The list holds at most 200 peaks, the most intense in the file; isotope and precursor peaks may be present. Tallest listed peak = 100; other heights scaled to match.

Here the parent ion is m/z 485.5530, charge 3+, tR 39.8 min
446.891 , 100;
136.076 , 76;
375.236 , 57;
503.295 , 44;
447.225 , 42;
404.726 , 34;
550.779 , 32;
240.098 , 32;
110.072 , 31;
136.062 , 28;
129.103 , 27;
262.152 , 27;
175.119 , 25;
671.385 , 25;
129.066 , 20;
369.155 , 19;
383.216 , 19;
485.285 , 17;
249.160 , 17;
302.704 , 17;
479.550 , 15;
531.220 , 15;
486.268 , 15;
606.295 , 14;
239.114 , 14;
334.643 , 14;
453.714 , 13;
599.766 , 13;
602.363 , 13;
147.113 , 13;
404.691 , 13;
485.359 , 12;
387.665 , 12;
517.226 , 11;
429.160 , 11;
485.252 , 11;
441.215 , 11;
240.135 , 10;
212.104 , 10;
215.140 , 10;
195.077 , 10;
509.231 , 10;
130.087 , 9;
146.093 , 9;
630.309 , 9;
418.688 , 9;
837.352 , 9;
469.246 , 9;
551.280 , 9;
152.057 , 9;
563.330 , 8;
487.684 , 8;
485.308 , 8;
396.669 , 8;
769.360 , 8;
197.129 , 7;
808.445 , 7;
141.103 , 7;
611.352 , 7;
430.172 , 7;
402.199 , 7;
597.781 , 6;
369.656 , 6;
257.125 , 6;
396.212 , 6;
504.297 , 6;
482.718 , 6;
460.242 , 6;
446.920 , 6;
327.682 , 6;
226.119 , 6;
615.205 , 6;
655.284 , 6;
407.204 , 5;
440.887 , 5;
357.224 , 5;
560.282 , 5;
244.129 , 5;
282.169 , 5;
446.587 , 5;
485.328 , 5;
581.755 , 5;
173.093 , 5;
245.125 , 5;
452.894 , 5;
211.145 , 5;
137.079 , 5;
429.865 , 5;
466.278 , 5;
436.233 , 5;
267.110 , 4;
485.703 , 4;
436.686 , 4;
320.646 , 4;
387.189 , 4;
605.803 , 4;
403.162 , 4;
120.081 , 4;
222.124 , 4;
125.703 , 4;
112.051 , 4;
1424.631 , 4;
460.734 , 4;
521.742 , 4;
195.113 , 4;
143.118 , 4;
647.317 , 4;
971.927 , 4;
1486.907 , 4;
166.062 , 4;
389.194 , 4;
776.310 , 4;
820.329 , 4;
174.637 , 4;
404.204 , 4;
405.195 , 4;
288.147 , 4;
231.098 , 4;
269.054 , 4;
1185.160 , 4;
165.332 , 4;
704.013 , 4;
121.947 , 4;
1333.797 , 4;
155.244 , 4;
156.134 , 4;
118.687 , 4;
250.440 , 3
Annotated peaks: 175.119 (y1 +R) | 262.152 (y2 +S) | 375.236 (y3 +I) | 503.295 (y4 +Q) | 602.363 (y5 +V) | 769.360 (y6 +S[Phospho]) | 453.714 (y7(2+) +H) | 599.766 (y9(2+) +YE) | 257.125 (b2 +QQ) | 245.125 (y2-17) | 357.224 (y3-18) | 485.285 (y4-18) | 671.385 (y6-98) | 808.445 (y7-98) | 404.726 (y7-98(2+)) | 469.246 (y8-98(2+)) | 509.231 (y8-18(2+)) | 550.779 (y9-98(2+)) | 655.284 (y10-17(2+)) | 239.114 (b2-18) | 240.098 (b2-17) | 403.162 (b3-17) | 531.220 (b4-18) | 334.643 (b5-18(2+)) | 452.894 (precursor-98(3+)) | 479.550 (precursor-18(3+)) | 267.110 (internal EH) | 430.172 (internal YEH) | 110.072 (Imm-H) | 136.076 (Imm-Y) | 137.079 (Imm-Y iso1) | 504.297 (y4 iso1) | 551.280 (y9-98(2+) iso1)
Call: QQYEHS[Phospho]VQISR (0.99)
Theoretical neutral mass: 1453.6351 Da
Precursor mass error: +1.4 ppm
Bonds covered: 8 of 10
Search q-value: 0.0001
Taxon: Homo sapiens

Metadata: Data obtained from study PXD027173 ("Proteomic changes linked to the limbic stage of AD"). Taxon: Homo sapiens. The sample: material: brain tissue, hippocampal formation; clinical group: Alzheimer's disease (Braak stage III-IV); extract: Fe(III)-IMAC phosphopeptide enrichment. The proteins underwent trypsin digestion. MS/MS on Q Exactive HF, fragmentation by HCD.